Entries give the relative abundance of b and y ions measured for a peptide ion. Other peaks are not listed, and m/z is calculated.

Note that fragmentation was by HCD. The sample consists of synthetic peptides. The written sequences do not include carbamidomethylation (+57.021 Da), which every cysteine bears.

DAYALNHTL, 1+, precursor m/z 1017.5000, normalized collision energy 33
187.0713 (7.0) "b2"
233.1496 (5.0) "y2"
350.1347 (100.0) "b3"
370.2085 (58.0) "y3"
421.1718 (95.0) "b4"
484.2514 (29.0) "y4"
534.2559 (29.0) "b5"
597.3355 (14.0) "y5"
648.2988 (10.0) "b6"
668.3726 (13.0) "y6"
785.3577 (40.0) "b7"
831.4359 (7.0) "y7"
886.4053 (20.0) "b8"
902.4730 (6.0) "y8"

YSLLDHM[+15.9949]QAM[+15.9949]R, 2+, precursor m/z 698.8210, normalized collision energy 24
517.2313 (100.0) "y8++"
573.7734 (100.0) "y9++"
617.2894 (50.0) "y10++"
805.3444 (100.0) "y6"
920.3713 (100.0) "y7"

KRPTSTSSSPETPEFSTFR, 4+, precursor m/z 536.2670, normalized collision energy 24
175.1190 (3.0) "y1"
322.1874 (2.0) "y2"
329.1714 (5.0) "y5++"
386.8632 (3.0) "b11+++"
420.5457 (7.0) "b12+++"
423.2350 (6.0) "y3"
442.2191 (100.0) "y7++"
466.7434 (14.0) "b9++"
492.7429 (9.0) "y8++"
510.2671 (21.0) "y4"
515.2698 (6.0) "b10++"
579.7911 (62.0) "b11++"
630.3149 (69.0) "b12++"
657.3355 (32.0) "y5"
678.8413 (1.0) "b13++"
743.3626 (25.0) "b14++"
786.3781 (12.0) "y6"
816.8969 (2.0) "b15++"
845.4476 (3.0) "b8"
883.4308 (31.0) "y7"
932.4796 (4.0) "b9"
984.4785 (2.0) "y8"

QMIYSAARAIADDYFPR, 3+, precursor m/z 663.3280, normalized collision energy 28
175.1190 (3.0) "y1"
260.1064 (13.0) "b2"
272.1717 (3.0) "y2"
373.1904 (6.0) "b3"
419.2401 (4.0) "y3"
582.3035 (21.0) "y4"
612.3120 (2.0) "y10++"
646.3268 (3.0) "b12++"
647.8306 (11.0) "y11++"
683.3491 (25.0) "y12++"
697.3304 (13.0) "y5"
726.8651 (79.0) "y13++"
808.3968 (100.0) "y14++"
812.3574 (8.0) "y6"
864.9388 (79.0) "y15++"
883.3945 (15.0) "y7"
930.4591 (10.0) "y16++"
996.4785 (2.0) "y8"
1067.5156 (2.0) "y9"

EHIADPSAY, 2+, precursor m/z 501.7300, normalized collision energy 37
182.0812 (100.0) "y1"
253.1183 (20.0) "y2"
267.1088 (58.0) "b2"
332.1585 (3.0) "b6++"
380.1928 (47.0) "b3"
437.2087 (10.0) "y8++"
451.2299 (14.0) "b4"
566.2569 (56.0) "b5"
663.3097 (4.0) "b6"
750.3417 (5.0) "b7"
821.3788 (3.0) "b8"

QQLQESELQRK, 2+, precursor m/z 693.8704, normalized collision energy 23
257.1244 (100.0) "b2"
620.8177 (100.0) "b10++"
629.8411 (50.0) "y10++"
760.4312 (100.0) "y6"
889.4738 (100.0) "y7"
1017.5323 (100.0) "y8"
1130.6165 (100.0) "y9"

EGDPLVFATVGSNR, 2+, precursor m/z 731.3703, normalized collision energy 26
175.1190 (1.0) "y1"
289.1619 (2.0) "y2"
302.0983 (4.0) "b3"
376.1939 (4.0) "y3"
399.1510 (2.0) "b4"
433.2154 (18.0) "y4"
512.2351 (14.0) "b5"
532.2838 (9.0) "y5"
580.8248 (43.0) "y11++"
611.3035 (42.0) "b6"
633.3315 (19.0) "y6"
704.3686 (33.0) "y7"
758.3719 (11.0) "b7"
829.4091 (6.0) "b8"
851.4370 (100.0) "y8"
930.4567 (2.0) "b9"
950.5054 (31.0) "y9"
1063.5895 (4.0) "y10"
1160.6422 (9.0) "y11"

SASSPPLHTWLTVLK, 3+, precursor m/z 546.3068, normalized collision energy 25
147.1128 (3.0) "y1"
159.0764 (30.0) "b2"
246.1084 (5.0) "b3"
260.1969 (2.0) "y2"
460.3130 (1.0) "y4"
499.2951 (1.0) "y8++"
604.3635 (7.0) "y10++"
652.8899 (100.0) "y11++"
696.4059 (24.0) "y12++"
739.9219 (82.0) "y13++"
775.4405 (4.0) "y14++"
860.5240 (3.0) "y7"
997.5829 (2.0) "y8"
1207.7197 (4.0) "y10"

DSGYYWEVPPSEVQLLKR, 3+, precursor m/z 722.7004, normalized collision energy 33
175.1190 (4.0) "y1"
203.0663 (3.0) "b2"
260.0877 (5.0) "b3"
416.2980 (1.0) "y3"
423.1510 (6.0) "b4"
529.3820 (2.0) "y4"
535.3218 (12.0) "y9++"
583.8482 (100.0) "y10++"
586.2144 (2.0) "b5"
633.3824 (5.0) "y11++"
657.4406 (2.0) "y5"
756.5090 (2.0) "y6"
790.9434 (2.0) "y13++"
885.5516 (1.0) "y7"
972.5837 (4.0) "y8"
1069.6365 (13.0) "y9"
1166.6892 (31.0) "y10"
1265.7576 (2.0) "y11"

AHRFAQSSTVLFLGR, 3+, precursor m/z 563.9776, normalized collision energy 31
175.1190 (23.0) "y1"
209.1033 (8.0) "b2"
232.1404 (11.0) "y2"
246.6501 (2.0) "y4++"
256.6400 (1.0) "b4++"
292.1586 (4.0) "b5++"
303.1921 (3.0) "y5++"
345.2245 (25.0) "y3"
356.1879 (31.0) "b6++"
365.2044 (6.0) "b3"
399.7039 (25.0) "b7++"
443.2199 (13.0) "b8++"
492.2929 (80.0) "y4"
493.7438 (19.0) "b9++"
512.2728 (5.0) "b4"
543.2780 (13.0) "b10++"
583.3099 (11.0) "b5"
599.8200 (5.0) "b11++"
605.3770 (100.0) "y5"
704.4454 (34.0) "y6"
711.3685 (12.0) "b6"
741.4148 (10.0) "y13++"
758.4070 (3.0) "b14++"
798.4006 (5.0) "b7"
805.4930 (23.0) "y7"
885.4326 (4.0) "b8"
892.5251 (10.0) "y8"
979.5571 (11.0) "y9"
986.4802 (9.0) "b9"
1085.5487 (7.0) "b10"

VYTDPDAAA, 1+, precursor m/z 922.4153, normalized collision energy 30
161.0921 (3.0) "y2"
263.1390 (38.0) "b2"
364.1867 (8.0) "b3"
444.2089 (100.0) "y5"
479.2137 (14.0) "b4"
559.2358 (9.0) "y6"
762.3304 (18.0) "b7"
833.3676 (15.0) "b8"

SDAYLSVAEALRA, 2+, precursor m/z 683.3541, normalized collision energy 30
203.0663 (18.0) "b2"
246.1561 (8.0) "y2"
274.1034 (59.0) "b3"
359.2401 (4.0) "y3"
430.2773 (12.0) "y4"
437.1667 (23.0) "b4"
550.2507 (7.0) "b5"
559.3198 (17.0) "y5"
630.3569 (48.0) "y6"
637.2828 (2.0) "b6"
729.4254 (29.0) "y7"
816.4574 (100.0) "y8"
929.5414 (49.0) "y9"
1092.6047 (13.0) "y10"
1163.6418 (3.0) "y11"

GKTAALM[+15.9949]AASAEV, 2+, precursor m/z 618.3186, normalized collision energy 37
118.0863 (100.0) "y1"
186.1237 (58.3) "b2"
247.1288 (25.0) "y2"
287.1714 (8.3) "b3"
318.1660 (8.3) "y3"
345.1862 (38.9) "b7++"
358.2085 (25.0) "b4"
380.7047 (22.2) "b8++"
405.1980 (5.6) "y4"
416.2233 (5.6) "b9++"
429.2456 (33.3) "b5"
459.7393 (8.3) "b10++"
542.3297 (50.0) "b6"
547.2722 (2.8) "y6"
689.3651 (30.6) "b7"
760.4022 (36.1) "b8"
831.4393 (22.2) "b9"
918.4713 (19.4) "b10"
989.5084 (19.4) "b11"
1118.5510 (8.3) "b12"